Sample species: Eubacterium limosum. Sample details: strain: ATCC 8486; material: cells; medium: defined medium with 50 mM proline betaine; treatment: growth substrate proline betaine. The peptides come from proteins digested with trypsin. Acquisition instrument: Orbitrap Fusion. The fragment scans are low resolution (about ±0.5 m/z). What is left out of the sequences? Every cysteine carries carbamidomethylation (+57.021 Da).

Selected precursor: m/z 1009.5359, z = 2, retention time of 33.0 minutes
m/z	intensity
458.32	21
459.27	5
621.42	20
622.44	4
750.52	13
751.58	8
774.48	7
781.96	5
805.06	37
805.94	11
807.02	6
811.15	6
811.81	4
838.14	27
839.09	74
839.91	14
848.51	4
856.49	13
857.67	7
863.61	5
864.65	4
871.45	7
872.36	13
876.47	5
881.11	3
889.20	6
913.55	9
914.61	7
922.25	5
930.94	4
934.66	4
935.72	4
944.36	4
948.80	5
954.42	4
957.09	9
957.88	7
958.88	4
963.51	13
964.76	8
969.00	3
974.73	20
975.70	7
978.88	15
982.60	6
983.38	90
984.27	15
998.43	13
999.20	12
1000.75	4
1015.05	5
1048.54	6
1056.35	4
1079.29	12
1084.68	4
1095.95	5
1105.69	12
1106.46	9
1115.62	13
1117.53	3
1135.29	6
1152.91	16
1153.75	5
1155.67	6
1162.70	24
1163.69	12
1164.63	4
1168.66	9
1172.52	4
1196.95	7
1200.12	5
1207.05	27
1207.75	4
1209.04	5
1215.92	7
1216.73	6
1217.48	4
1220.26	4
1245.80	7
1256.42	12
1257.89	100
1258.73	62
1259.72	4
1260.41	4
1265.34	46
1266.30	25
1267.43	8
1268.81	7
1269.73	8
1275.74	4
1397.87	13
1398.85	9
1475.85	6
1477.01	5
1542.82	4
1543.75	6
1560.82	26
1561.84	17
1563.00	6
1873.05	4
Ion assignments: 458.32 [y4], 621.42 [y5], 750.52 [y6], 863.61 [y7], 934.66 [y8], 1048.54 [y9], 1105.69 [y10], 1162.70 [y11], 1275.74 [y12], 1475.85 [y14], 856.49 [b8], 913.55 [b9], 1084.68 [b11], 1155.67 [b12], 1268.81 [b13], 1397.87 [b14], 1560.82 [b15], 1542.82 [b15-18], 1543.75 [b15-17], 1000.75 [parent-18(2+)], 459.27 [y4 iso1], 622.44 [y5 iso1], 751.58 [y6 iso1], 857.67 [b8 iso1], 1163.69 [y11 iso1], 1398.85 [b14 iso1], 1477.01 [y14 iso1], 1561.84 [b15 iso1]
First choice: MVAQIAELGGNAIEYPTIK
Estimated confidence: very strong, 99%
Mods: none; Formula: C90H148N22O28S; Calculated mass: 2017.0554 Da; Explained intensity: 23%; Bond coverage: 10 of 18; Observed mass: 2017.057 Da; Residues the ladder does not order: M1-I5, A6-E7, P16-K19